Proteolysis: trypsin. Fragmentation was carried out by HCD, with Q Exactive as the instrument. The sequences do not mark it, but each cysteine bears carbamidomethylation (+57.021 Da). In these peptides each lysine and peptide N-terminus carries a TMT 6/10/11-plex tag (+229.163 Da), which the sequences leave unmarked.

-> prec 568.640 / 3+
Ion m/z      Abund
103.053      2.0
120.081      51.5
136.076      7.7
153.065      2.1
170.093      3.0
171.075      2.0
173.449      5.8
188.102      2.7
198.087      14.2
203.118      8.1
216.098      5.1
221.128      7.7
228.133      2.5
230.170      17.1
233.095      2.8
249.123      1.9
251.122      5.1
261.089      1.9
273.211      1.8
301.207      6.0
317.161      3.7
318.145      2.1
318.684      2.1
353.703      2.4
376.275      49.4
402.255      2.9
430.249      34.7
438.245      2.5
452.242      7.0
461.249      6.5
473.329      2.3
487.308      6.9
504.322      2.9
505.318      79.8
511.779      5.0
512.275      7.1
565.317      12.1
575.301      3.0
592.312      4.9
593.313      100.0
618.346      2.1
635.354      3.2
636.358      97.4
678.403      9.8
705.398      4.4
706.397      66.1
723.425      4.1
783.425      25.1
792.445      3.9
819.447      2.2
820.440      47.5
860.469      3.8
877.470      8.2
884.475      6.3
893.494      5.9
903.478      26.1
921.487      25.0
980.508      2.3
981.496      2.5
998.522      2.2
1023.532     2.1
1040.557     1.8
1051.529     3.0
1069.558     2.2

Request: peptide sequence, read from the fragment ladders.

A neutral mass of 1702.898 Da follows from the precursor at m/z 568.640 with charge 3+.

y series, C-terminal end first, starting from the mass of water plus a proton (19.018):
y1 376.275: +357.257 = K(+229.16)
y2 505.318: +129.043 = E
y3 636.358: +131.040 = M
y4 783.425: +147.067 = F
y5 884.475: +101.050 = T
y6 998.522: +114.047 = N
Mass difference, last y ion to MH+: 705.38 = a gap that this step does not resolve

b series, read from the N-terminus, starting from a proton (1.007):
b1 301.207: +300.200 = A with the terminal +229.16
b2 430.249: +129.042 = E
b3 593.313: +163.064 = Y
b4 706.397: +113.084 = L/I
b5 820.440: +114.043 = N
b6 921.487: +101.047 = T

Match = AEYINTFMEK, mass (calc.) = 1702.901 Da. These steps cannot tell L from I.

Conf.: high
Annotated peaks:
| m/z | ion |
|---|---|
| 376.275 | y1+ |
| 505.318 | y2+ |
| 636.358 | y3+ |
| 318.684 | y3++ |
| 783.425 | y4+ |
| 884.475 | y5+ |
| 998.522 | y6+ |
| 301.207 | b1+ |
| 430.249 | b2+ |
| 593.313 | b3+ |
| 706.397 | b4+ |
| 820.440 | b5+ |
| 921.487 | b6+ |
| 487.308 | y2-H2O+ |
| 618.346 | y3-H2O+ |
| 980.508 | y6-H2O+ |
| 981.496 | y6-NH3+ |
| 575.301 | b3-H2O+ |
| 903.478 | b6-H2O+ |
| 1051.529 | b7-NH3+ |
| 273.211 | a1+ |
| 402.255 | a2+ |
| 565.317 | a3+ |
| 678.403 | a4+ |
| 792.445 | a5+ |
| 893.494 | a6+ |
| 188.102 | NT-CO internal |
| 198.087 | NT-H2O internal |
| 216.098 | NT internal |
| 221.128 | TF-CO internal |
| 228.133 | IN internal |
| 233.095 | ME-CO internal |
| 249.123 | TF internal |
| 261.089 | ME internal |
| 120.081 | imm F |
| 136.076 | imm Y |
| 230.170 | cleaved tag |